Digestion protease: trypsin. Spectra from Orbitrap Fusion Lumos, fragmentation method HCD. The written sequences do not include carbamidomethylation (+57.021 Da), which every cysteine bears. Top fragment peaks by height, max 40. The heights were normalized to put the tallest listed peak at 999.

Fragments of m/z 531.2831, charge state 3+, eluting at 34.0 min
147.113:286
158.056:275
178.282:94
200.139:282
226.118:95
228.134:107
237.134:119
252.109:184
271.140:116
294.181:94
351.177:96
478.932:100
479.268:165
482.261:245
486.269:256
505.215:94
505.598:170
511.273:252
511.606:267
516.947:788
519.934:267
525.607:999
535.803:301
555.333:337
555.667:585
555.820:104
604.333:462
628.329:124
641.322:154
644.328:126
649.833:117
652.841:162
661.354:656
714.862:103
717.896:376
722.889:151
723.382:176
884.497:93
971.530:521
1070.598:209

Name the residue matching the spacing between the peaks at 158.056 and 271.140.
The two peaks differ by 113.084; this matches leucine or isoleucine (L/I), residue mass 113.084.

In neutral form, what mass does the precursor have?
1590.827 Da, found by subtracting 1.00728 from the m/z and multiplying the difference by 3.

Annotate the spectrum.
147.113 is y1+, 158.056 is b1+, 200.139 is LN-CO internal, 228.134 is LN internal, 237.134 is HV internal, 252.109 is NH internal, 271.140 is b2+, 294.181 is y2+, 351.177 is NHV internal, 478.932 is y12+++, 479.268 is y12+++ 13C, 486.269 is y8++, 505.215 is b4-NH3+, 525.607 is precursor-NH3+++, 535.803 is y9++, 604.333 is y10++, 641.322 is b11-NH3++, 649.833 is b11++, 652.841 is y11-NH3++, 661.354 is y11++, 717.896 is y12++, 884.497 is y7+, 971.530 is y8+, 1070.598 is y9+

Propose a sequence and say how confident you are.
(carb)-NLNHVSYGRLTFK
Reliability: 85%